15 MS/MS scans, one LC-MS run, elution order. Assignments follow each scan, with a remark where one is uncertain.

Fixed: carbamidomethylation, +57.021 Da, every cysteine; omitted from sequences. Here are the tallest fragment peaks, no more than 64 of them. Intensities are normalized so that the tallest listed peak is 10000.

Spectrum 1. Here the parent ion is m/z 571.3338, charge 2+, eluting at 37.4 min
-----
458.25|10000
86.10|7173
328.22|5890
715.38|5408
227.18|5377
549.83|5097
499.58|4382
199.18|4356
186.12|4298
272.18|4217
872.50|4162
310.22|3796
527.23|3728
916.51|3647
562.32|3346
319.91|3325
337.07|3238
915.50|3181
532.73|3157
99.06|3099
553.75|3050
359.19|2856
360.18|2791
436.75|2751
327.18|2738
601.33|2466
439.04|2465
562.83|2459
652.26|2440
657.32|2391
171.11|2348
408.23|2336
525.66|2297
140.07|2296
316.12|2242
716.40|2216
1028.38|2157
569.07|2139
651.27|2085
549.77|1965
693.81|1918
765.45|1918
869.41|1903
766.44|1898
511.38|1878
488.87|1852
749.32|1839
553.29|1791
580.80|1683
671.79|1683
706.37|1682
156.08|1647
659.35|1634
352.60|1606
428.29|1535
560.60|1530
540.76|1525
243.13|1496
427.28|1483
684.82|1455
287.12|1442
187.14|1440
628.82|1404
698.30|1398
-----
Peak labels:
m/z 86.10: imm(L/I)
m/z 199.18: a2
m/z 227.18: b2
m/z 272.18: y2
m/z 310.22: b3-H2O
m/z 328.22: b3
m/z 458.25: y8(2+)
m/z 562.32: parent-H2O(2+)
m/z 562.83: parent-NH3(2+)
m/z 601.33: y5
m/z 715.38: y6
m/z 765.45: b7-H2O
m/z 766.44: b7-NH3
m/z 915.50: y8
Top candidate: LLTVNK(+43.01)ASPR (0.85)

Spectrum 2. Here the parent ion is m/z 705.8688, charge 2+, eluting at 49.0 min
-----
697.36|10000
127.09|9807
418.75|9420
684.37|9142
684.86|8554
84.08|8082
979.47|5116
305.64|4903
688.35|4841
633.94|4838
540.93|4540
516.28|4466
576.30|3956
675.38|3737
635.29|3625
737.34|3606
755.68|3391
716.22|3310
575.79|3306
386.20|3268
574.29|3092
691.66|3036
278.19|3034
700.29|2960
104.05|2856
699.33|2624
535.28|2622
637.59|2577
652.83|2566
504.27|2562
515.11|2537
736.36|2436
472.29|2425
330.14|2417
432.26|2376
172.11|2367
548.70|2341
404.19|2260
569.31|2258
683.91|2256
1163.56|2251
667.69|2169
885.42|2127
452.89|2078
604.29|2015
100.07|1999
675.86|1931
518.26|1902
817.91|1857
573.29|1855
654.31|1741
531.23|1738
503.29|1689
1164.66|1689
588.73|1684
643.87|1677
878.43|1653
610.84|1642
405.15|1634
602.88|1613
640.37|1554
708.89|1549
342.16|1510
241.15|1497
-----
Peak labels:
m/z 432.26: b3
m/z 516.28: b4-NH3
m/z 573.29: y5
m/z 575.79: y10(2+)
m/z 576.30: y10(2+) iso1
m/z 675.38: b6
m/z 697.36: parent-NH3(2+)
m/z 736.36: y6
m/z 878.43: y8
m/z 979.47: y9
Top candidate: FLK(+43.01)TAAYGHFGR (0.30) or (+43.01)-FLKTAAYGHFGR (0.05)

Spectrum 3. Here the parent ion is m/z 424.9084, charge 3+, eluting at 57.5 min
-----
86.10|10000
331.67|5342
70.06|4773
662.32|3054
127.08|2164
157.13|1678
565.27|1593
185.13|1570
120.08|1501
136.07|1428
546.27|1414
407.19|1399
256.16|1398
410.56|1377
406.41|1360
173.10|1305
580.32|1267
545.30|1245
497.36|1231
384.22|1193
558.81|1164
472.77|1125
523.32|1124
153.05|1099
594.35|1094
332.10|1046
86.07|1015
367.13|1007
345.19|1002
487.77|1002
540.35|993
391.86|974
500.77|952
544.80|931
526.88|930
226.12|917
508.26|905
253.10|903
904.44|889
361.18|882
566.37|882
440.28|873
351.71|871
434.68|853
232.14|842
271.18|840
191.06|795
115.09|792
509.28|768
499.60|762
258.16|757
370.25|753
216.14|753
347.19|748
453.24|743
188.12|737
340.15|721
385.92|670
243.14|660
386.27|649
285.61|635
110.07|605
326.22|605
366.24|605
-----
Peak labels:
m/z 70.06: imm(P)
m/z 86.10: imm(L/I)
m/z 120.08: imm(F)
m/z 157.13: a2
m/z 185.13: b2
m/z 226.12: int. APG
m/z 243.14: int. K(+43.01)A
m/z 331.67: y6(2+)
m/z 361.18: y3
m/z 500.77: y9-NH3(2+)
m/z 508.26: y4
m/z 509.28: y9(2+)
m/z 523.32: b5-NH3
m/z 540.35: b5
m/z 544.80: y10(2+)
m/z 545.30: y10(2+) iso1
m/z 565.27: y5
m/z 580.32: y11(2+)
m/z 594.35: b6-NH3
m/z 662.32: y6
Top candidate: IAALK(+43.01)APGFGER (0.75)

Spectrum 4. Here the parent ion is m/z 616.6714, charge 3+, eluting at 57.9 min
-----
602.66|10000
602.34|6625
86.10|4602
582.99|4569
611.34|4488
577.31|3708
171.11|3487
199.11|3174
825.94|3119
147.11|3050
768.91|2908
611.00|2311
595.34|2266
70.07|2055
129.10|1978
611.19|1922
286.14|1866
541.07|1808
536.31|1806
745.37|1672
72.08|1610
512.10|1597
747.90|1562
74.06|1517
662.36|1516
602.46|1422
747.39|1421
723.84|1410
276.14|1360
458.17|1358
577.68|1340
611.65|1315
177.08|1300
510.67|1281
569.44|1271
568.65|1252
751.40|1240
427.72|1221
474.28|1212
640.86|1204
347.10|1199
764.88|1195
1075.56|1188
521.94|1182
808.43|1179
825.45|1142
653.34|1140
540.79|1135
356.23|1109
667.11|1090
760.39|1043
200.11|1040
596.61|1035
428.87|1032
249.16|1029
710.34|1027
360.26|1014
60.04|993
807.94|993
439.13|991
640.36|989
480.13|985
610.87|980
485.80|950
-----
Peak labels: no assignments
Top candidate: no peptide assigned

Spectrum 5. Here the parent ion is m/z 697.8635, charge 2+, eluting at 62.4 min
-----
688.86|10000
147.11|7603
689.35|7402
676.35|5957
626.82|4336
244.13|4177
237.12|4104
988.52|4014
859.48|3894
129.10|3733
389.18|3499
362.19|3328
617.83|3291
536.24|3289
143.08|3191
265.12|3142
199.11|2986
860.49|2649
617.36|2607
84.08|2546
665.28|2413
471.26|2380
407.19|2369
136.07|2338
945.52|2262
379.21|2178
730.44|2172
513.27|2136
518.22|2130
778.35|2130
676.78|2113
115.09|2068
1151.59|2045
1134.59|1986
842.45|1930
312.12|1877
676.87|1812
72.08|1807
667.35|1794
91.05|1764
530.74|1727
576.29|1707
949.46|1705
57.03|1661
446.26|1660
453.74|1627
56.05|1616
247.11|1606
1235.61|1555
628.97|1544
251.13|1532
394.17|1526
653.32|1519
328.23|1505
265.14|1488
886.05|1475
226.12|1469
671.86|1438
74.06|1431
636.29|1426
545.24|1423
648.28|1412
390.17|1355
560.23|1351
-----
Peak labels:
m/z 74.06: imm(T)
m/z 115.09: a2
m/z 129.10: y1-H2O
m/z 136.07: imm(Y)
m/z 143.08: b2
m/z 147.11: y1
m/z 226.12: b3-H2O
m/z 237.12: int. TY-CO
m/z 244.13: b3
m/z 247.11: int. TY-H2O
m/z 265.12: int. TY
m/z 389.18: b4-H2O
m/z 407.19: b4
m/z 446.26: y4
m/z 471.26: int. IK(+43.01)DA
m/z 518.22: b5-H2O
m/z 536.24: b5
m/z 576.29: y9(2+)
m/z 617.36: y5
m/z 617.83: y10-H2O(2+)
m/z 626.82: y10(2+)
m/z 653.32: y11-H2O(2+)
m/z 665.28: b6
m/z 688.86: parent-H2O(2+)
m/z 689.35: parent-NH3(2+)
m/z 730.44: y6
m/z 778.35: b7
m/z 842.45: y7-NH3
m/z 859.48: y7
m/z 949.46: b8
m/z 988.52: y8
m/z 1134.59: y9-NH3
m/z 1151.59: y9
m/z 1235.61: y10-NH3
Top candidate: AATYEEIK(+43.01)DAIK (0.85)

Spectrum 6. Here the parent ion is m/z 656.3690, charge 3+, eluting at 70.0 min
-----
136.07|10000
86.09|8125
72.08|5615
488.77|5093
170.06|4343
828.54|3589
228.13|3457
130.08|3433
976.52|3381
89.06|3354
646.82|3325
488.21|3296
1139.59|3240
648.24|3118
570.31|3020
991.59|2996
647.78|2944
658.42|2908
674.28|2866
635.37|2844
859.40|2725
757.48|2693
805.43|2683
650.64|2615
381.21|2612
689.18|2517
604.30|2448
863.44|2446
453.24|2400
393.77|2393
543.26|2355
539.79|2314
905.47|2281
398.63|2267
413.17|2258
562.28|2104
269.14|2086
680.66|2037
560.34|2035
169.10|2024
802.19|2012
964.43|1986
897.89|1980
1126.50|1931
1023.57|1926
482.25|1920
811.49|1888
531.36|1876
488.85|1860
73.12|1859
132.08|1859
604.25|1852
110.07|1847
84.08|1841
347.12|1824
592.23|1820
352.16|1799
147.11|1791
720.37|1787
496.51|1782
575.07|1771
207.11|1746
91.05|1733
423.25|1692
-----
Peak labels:
m/z 72.08: imm(V)
m/z 86.09: imm(L/I)
m/z 147.11: y1
m/z 453.24: b9(2+)
m/z 488.77: b10(2+)
m/z 560.34: y10(2+)
m/z 658.42: y5
m/z 757.48: y6
m/z 811.49: y7-NH3
m/z 828.54: y7
m/z 905.47: b9
m/z 976.52: b10
m/z 991.59: y8
m/z 1139.59: b11
Top candidate: IAVHNEALGAYAVQK(+43.01)IVK (0.20) or IAVHNEALGAYAVQKIVK(+43.01) (0.10)

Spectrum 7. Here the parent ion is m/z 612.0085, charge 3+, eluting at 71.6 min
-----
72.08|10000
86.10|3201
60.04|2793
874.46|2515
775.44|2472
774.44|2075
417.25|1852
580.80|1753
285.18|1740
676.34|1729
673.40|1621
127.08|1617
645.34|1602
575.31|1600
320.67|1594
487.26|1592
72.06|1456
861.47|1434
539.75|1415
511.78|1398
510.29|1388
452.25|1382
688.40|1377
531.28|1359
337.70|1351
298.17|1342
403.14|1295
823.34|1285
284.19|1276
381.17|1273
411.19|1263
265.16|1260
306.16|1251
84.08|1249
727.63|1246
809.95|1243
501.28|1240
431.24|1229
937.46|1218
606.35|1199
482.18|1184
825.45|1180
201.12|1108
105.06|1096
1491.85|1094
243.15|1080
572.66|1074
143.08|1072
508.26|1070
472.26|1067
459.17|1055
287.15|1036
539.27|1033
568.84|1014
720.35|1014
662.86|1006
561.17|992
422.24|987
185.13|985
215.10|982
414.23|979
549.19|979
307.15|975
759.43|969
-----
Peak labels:
m/z 60.04: imm(S)
m/z 72.08: imm(V)
m/z 84.08: imm(K-NH3)
m/z 86.10: imm(L/I)
m/z 422.24: y7-H2O(2+)
m/z 431.24: y7(2+)
m/z 472.26: y8-NH3(2+)
m/z 487.26: b9(2+)
m/z 575.31: b5
m/z 645.34: b12(2+)
m/z 673.40: y5
m/z 688.40: b6
m/z 759.43: b7
m/z 774.44: y6
m/z 861.47: y7
m/z 874.46: b8
Top candidate: KGELFLADVSTQLKNK(+43.01) (0.60) or KGELFLADVSTQLK(+43.01)NK (0.30)

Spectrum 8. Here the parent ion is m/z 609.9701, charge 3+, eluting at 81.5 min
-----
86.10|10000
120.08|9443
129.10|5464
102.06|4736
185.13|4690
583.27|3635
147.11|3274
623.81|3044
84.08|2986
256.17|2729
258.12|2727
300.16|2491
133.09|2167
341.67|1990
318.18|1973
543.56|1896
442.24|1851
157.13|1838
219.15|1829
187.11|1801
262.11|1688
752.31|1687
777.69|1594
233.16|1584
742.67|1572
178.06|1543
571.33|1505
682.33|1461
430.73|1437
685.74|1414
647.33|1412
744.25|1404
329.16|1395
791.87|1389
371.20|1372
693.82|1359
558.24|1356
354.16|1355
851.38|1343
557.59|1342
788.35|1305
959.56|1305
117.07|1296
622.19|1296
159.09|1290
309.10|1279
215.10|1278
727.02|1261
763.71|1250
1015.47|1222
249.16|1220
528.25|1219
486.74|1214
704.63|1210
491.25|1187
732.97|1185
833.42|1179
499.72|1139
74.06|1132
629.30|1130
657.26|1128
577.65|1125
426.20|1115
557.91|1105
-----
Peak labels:
m/z 74.06: y1(2+)
m/z 84.08: imm(K-NH3)
m/z 86.10: imm(L/I)
m/z 102.06: imm(E)
m/z 120.08: imm(F)
m/z 129.10: y1-H2O
m/z 147.11: y1
m/z 157.13: a2
m/z 159.09: imm(W)
m/z 185.13: b2
m/z 256.17: b3
m/z 329.16: int. AAW
m/z 426.20: y7-NH3(2+)
m/z 442.24: b4
m/z 499.72: y8-NH3(2+)
m/z 583.27: y5
m/z 693.82: y11(2+)
m/z 851.38: y7-NH3
m/z 1015.47: y8
Top candidate: LAAWLEEFNK(+43.01)SDAYK (0.40)

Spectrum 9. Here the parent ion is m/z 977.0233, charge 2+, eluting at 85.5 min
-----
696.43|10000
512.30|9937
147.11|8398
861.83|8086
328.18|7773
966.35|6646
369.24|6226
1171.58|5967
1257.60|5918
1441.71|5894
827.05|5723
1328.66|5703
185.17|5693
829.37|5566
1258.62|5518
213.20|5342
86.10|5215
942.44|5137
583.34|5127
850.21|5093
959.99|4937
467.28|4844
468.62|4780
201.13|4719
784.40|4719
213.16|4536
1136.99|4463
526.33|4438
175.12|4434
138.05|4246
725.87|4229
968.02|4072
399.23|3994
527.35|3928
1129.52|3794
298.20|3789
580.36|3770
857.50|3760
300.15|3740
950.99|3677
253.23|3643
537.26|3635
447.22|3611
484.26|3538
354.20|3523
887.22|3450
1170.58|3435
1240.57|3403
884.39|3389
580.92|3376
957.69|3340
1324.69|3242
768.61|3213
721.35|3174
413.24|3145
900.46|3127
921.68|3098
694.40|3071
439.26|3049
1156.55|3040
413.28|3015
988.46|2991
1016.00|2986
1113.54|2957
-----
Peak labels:
m/z 86.10: imm(L/I)
m/z 147.11: y1
m/z 185.17: a2
m/z 213.16: b2
m/z 328.18: b3
m/z 413.24: int. DLAL
m/z 512.30: b5
m/z 537.26: y5
m/z 696.43: b7
m/z 721.35: y13(2+)
m/z 829.37: y7
m/z 942.44: y8
m/z 968.02: parent-H2O(2+)
m/z 1113.54: y9
m/z 1170.58: y10
m/z 1240.57: y11-NH3
m/z 1257.60: y11
m/z 1328.66: y12
m/z 1441.71: y13
Top candidate: LVDLALASGK(+43.01)IYEGEGFK (0.90)

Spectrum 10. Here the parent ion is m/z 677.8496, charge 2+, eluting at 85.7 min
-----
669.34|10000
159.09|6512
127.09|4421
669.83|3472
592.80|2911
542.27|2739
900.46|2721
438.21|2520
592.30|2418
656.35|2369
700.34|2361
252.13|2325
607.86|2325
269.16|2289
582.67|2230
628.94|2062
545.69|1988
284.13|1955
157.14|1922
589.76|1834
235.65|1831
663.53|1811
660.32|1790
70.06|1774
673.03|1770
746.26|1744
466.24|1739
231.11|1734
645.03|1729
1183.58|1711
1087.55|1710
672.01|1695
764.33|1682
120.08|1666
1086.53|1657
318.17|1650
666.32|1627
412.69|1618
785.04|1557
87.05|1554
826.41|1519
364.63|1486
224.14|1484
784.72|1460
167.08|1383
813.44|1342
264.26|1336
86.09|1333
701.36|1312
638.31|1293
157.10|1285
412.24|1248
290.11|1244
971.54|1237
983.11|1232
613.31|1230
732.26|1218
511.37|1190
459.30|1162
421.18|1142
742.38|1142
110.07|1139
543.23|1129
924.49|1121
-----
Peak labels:
m/z 70.06: imm(P)
m/z 120.08: imm(F)
m/z 159.09: imm(W)
m/z 252.13: b2-NH3
m/z 269.16: b2
m/z 438.21: b3-NH3
m/z 466.24: y4
m/z 542.27: b4
m/z 592.30: y10(2+)
m/z 592.80: y10(2+) iso1
m/z 613.31: y5
m/z 669.34: parent-NH3(2+)
m/z 700.34: y6
m/z 742.38: b6
m/z 813.44: y7
m/z 900.46: y8
m/z 1086.53: y9
m/z 1183.58: y10
Top candidate: K(+43.01)PWSLSFSFGR (0.90)

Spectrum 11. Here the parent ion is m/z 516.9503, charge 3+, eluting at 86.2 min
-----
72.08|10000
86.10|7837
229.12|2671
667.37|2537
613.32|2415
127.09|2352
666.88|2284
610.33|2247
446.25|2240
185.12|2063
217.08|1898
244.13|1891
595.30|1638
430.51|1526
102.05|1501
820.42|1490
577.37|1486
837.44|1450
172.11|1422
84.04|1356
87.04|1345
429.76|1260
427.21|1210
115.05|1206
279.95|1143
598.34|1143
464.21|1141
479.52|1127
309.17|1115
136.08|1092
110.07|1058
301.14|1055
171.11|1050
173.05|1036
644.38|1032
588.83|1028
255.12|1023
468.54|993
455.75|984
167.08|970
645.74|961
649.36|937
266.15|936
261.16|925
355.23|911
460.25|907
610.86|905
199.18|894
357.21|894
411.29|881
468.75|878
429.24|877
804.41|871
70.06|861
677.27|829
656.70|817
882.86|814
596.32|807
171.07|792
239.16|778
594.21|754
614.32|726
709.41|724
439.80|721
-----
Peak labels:
m/z 70.06: imm(P)
m/z 72.08: imm(V)
m/z 86.10: imm(L/I)
m/z 102.05: imm(E)
m/z 136.08: imm(Y)
m/z 217.08: b2
m/z 244.13: y2-NH3
m/z 261.16: y2
m/z 357.21: y3-NH3
m/z 460.25: y7-NH3(2+)
m/z 464.21: int. EK(+43.01)Y
m/z 595.30: b6-H2O
m/z 610.33: y10(2+)
m/z 613.32: b6
m/z 666.88: y11(2+)
m/z 820.42: y6-NH3
m/z 837.44: y6
Top candidate: TDLPSVVEK(+43.01)YLNK (0.25) or TDLPSVVEKYLNK(+43.01) (0.10)

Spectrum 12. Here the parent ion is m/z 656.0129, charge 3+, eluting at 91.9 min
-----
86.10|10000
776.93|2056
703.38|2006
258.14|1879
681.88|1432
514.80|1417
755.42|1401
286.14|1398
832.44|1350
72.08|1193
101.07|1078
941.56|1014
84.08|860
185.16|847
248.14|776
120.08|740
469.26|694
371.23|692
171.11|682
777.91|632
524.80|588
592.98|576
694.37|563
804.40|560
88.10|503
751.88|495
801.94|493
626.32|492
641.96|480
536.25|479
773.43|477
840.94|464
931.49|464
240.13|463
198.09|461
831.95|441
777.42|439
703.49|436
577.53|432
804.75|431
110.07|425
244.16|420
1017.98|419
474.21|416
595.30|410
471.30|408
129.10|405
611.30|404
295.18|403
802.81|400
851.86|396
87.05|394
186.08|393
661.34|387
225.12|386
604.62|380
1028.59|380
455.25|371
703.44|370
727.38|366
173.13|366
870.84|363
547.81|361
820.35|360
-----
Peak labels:
m/z 72.08: imm(V)
m/z 84.08: imm(K-NH3)
m/z 86.10: imm(L/I)
m/z 87.05: imm(N)
m/z 101.07: imm(Q)
m/z 110.07: imm(H)
m/z 120.08: imm(F)
m/z 129.10: y1-H2O
m/z 171.11: int. GI
m/z 244.16: y2
m/z 258.14: a3
m/z 286.14: b3
m/z 455.25: y4
m/z 469.26: int. IHAF
m/z 547.81: y9(2+)
m/z 694.37: y12-H2O(2+)
m/z 703.38: y12(2+)
m/z 773.43: y6
m/z 776.93: y13(2+)
m/z 831.95: y14-H2O(2+)
m/z 832.44: y14-NH3(2+)
m/z 840.94: y14(2+)
Top candidate: DGIQFPDVIHAFK(+43.01)PNPK (0.35)

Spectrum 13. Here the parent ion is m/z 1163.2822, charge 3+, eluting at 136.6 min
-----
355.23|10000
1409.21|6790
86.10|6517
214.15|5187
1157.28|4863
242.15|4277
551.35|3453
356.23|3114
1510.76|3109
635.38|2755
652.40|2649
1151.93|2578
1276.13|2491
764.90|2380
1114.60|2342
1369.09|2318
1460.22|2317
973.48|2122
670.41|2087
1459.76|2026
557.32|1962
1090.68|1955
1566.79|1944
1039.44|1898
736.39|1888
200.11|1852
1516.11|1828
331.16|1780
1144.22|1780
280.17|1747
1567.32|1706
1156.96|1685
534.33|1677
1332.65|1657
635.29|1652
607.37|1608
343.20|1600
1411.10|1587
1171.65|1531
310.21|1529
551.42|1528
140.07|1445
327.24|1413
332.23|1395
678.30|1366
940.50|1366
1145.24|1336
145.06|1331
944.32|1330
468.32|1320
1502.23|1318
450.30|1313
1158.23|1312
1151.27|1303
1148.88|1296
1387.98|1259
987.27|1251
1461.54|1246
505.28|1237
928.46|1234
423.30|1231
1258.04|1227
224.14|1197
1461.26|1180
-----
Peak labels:
m/z 86.10: imm(L/I)
m/z 214.15: a2
m/z 224.14: b2-H2O
m/z 242.15: b2
m/z 327.24: a3
m/z 332.23: y3
m/z 355.23: b3
m/z 450.30: b4-H2O
m/z 468.32: b4
m/z 551.35: b5-H2O
m/z 652.40: b6-H2O
m/z 670.41: b6
m/z 736.39: y7
m/z 928.46: y16-NH3(2+)
m/z 1156.96: parent-H2O(3+)
m/z 1157.28: parent-NH3(3+)
m/z 1409.21: y26(2+)
m/z 1459.76: y27(2+)
m/z 1566.79: y29(2+)
Top candidate: QLLLTTPGLGEYISGAILFEETLYQSTTDGKK picked at isotope +1 (0.55)

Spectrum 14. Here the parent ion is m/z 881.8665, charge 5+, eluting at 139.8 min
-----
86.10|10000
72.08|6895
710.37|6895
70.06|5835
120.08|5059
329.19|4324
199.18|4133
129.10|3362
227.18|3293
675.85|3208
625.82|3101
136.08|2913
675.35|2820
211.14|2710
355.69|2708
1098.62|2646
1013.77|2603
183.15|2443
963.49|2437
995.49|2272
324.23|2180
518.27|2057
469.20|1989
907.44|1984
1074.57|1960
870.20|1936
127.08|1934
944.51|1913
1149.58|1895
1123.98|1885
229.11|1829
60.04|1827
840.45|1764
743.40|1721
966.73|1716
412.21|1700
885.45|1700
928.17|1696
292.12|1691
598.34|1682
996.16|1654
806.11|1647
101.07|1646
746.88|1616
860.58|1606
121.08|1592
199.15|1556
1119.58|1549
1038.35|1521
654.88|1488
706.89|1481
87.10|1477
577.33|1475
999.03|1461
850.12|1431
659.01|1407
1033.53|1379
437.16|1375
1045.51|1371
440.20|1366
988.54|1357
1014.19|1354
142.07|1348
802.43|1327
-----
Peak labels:
m/z 70.06: imm(P)
m/z 72.08: imm(V)
m/z 86.10: imm(L/I)
m/z 87.10: imm(L/I) iso1
m/z 101.07: imm(Q)
m/z 120.08: imm(F)
m/z 136.08: imm(Y)
m/z 199.18: a2
m/z 227.18: b2
m/z 329.19: y3
m/z 355.69: y6(2+)
m/z 518.27: y9(2+)
m/z 598.34: b10(2+)
m/z 625.82: y12(2+)
m/z 654.88: b11(2+)
m/z 675.35: y13(2+)
m/z 710.37: y6
m/z 850.12: y24(3+)
m/z 885.45: y17(2+)
m/z 963.49: y19(2+)
m/z 995.49: y28(3+)
m/z 999.03: y20(2+)
m/z 1098.62: b9
m/z 1119.58: y22(2+)
m/z 1149.58: y11
Top candidate: LLEPIKEQFPIISYADFYQLAGVVAVEVTGGPEVPFHPGR and a sodium ion in place of a proton (+21.982 Da), position not fixed by the fragments (0.40)

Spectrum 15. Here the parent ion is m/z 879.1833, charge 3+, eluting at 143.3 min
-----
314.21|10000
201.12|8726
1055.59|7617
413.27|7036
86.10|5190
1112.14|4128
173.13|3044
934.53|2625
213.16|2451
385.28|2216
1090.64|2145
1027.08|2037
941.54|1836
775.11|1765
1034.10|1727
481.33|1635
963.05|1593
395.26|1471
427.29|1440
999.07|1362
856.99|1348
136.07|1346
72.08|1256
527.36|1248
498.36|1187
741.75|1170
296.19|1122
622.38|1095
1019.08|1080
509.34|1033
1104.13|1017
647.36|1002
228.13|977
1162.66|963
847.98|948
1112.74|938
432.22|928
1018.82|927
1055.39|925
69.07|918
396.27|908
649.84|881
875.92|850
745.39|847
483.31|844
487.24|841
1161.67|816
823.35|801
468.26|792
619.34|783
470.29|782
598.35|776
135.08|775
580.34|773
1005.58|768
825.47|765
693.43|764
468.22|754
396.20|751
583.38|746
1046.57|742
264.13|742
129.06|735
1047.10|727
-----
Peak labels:
m/z 72.08: imm(V)
m/z 86.10: imm(L/I)
m/z 173.13: a2
m/z 201.12: b2
m/z 213.16: int. LV
m/z 228.13: int. LGG
m/z 296.19: b3-H2O
m/z 314.21: b3
m/z 385.28: a4
m/z 395.26: b4-H2O
m/z 413.27: b4
m/z 583.38: b6
m/z 693.43: b8-H2O
m/z 825.47: b10
m/z 847.98: y16-NH3(2+)
m/z 934.53: y18(2+)
m/z 963.05: y19(2+)
m/z 1027.08: y21(2+)
m/z 1034.10: b22-NH3(2+)
m/z 1046.57: y22-H2O(2+)
m/z 1055.59: y22(2+)
m/z 1112.14: y23(2+)
m/z 1161.67: y24(2+)
Top candidate: SILVLGGAGGVGTLVIQLAKHVFGASK(+43.01) (0.20) or SILVLGGAGGVGTLVIQLAK(+43.01)HVFGASK (0.15)

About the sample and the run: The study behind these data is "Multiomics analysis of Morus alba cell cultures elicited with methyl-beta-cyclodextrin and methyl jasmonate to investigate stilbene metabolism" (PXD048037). Source organism: Morus alba. The proteins underwent trypsin digestion. Spectra from 6550 iFunnel Q-TOF LC/MS, fragmentation method CID.